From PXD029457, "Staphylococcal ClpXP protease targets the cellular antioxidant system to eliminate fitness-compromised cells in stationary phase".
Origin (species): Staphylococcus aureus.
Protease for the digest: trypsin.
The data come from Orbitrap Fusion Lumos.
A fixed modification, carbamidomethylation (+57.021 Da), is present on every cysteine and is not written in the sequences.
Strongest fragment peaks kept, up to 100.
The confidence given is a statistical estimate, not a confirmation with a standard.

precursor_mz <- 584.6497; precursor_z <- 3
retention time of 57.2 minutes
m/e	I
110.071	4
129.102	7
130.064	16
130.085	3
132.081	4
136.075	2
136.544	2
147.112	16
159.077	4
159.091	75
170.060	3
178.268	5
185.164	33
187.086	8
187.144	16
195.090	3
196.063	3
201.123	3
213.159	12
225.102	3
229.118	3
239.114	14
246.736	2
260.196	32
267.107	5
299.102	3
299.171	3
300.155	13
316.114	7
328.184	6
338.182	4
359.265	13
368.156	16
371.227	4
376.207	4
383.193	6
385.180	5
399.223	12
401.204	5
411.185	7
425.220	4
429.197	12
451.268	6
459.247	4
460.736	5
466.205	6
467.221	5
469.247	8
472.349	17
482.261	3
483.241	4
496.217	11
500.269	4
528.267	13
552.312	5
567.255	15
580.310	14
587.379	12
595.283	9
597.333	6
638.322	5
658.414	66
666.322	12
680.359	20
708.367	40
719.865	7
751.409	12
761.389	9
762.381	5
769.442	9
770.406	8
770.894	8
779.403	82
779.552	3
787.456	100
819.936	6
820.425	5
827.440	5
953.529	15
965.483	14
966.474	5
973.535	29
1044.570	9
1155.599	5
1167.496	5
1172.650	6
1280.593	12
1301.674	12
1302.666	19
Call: IVTHEQAWEADLVIK (near certain)
Calculated monoisotopic mass: 1750.9254 Da
Cleavages seen: 14 of 14
Interpreted peaks: y7 = 787.46; b7 = 779.40; imm(W) = 159.09; y6 = 658.41; b6 = 708.37; a2 = 185.16; y2 = 260.20; y8 = 973.54; y4 = 472.35; y1 = 147.11; int THE = 368.16; int TH = 239.11; b5 = 580.31; b8 = 965.48; int ADL = 300.16; y3 = 359.27; y5 = 587.38; int ADLV = 399.22; b11 = 1280.59; y11 = 1301.67; int EADL = 429.20; b2 = 213.16; a7 = 751.41; int THEQ = 496.22; y7-18 = 769.44; b7-18 = 761.39; y9 = 1044.57; int EAD = 316.11; y1-18 = 129.10; y12^2 = 719.87; int DLV = 328.18; b4 = 451.27; int HEQA = 466.21; y14^2 = 819.94; int VTHE = 467.22; b7-17 = 762.38; a5 = 552.31; int HE = 267.11; y10-17 = 1155.60; int VTH = 338.18; b8^2 = 483.24; imm(H) = 110.07; int VT = 201.12; y1-17 = 130.09; int DL = 229.12